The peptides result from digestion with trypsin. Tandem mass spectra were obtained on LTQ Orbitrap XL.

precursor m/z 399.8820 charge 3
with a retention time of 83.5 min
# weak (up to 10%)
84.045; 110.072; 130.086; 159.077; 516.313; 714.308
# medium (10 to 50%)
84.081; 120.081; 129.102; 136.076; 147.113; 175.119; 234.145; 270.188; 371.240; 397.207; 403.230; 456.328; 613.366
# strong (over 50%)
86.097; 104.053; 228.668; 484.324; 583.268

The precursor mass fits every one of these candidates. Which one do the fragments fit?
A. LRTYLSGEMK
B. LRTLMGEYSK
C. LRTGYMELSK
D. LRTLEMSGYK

The answer is LRTLMGEYSK, option B. Matched b and y ions by option: 3 for A, 8 for B, 4 for C and 6 for D.

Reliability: 99%
What each peak is: {"84.045": "imm E-H2O", "84.081": "imm K-NH3", "86.097": "imm L/I", "104.053": "imm M", "129.102": "y1-H2O", "130.086": "y1-NH3", "136.076": "imm Y", "147.113": "y1", "234.145": "y2", "270.188": "b2", "371.240": "b3", "397.207": "y3", "456.328": "a4", "484.324": "b4", "583.268": "y5", "714.308": "y6"}